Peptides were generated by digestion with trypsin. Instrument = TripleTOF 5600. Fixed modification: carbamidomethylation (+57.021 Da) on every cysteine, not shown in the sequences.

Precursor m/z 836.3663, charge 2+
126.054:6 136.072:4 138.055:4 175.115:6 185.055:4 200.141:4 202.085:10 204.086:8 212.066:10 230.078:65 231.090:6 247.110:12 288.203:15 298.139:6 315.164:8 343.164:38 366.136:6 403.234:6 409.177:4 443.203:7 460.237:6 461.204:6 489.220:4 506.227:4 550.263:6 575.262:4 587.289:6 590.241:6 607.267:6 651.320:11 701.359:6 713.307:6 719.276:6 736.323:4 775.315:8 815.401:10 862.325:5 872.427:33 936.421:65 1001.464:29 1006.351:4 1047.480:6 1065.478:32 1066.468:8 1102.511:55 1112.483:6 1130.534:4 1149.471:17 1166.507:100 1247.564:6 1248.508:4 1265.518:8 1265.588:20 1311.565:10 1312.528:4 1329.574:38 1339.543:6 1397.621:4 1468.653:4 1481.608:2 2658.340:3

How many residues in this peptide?
14 residues.

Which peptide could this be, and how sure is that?
DNLYTEGNNTM(ox)DLR 99%

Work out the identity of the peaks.
y(2) 288.20
y(3) 403.23
y(4) 550.26
y(5) 651.32
y(8) 936.42
y(9) 1065.48
y(10) 1166.51
y(11) 1329.57
b(2) 230.08
b(3) 343.16
b(4) 506.23
b(5) 607.27
b(6) 736.32
y(6)-64 701.36
y(7)-64 815.40
y(8)-64 872.43
y(9)-64 1001.46
y(10)-64 1102.51
y(10)-17 1149.47
y(11)-18 1311.57
y(11)-17 1312.53
y(12)-17^2+ 713.31
b(2)-18 212.07
b(5)-17 590.24
b(6)-17 719.28
b(7)-18 775.32
a(2) 202.09
a(3) 315.16

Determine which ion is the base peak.
Ion y(10) is the peak at m/z 1166.507: the last 10 residues (TEGNNTMDLR), charge 1+.

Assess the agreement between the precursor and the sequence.
Calculated m/z 836.3676 implies an error of -1.5 ppm.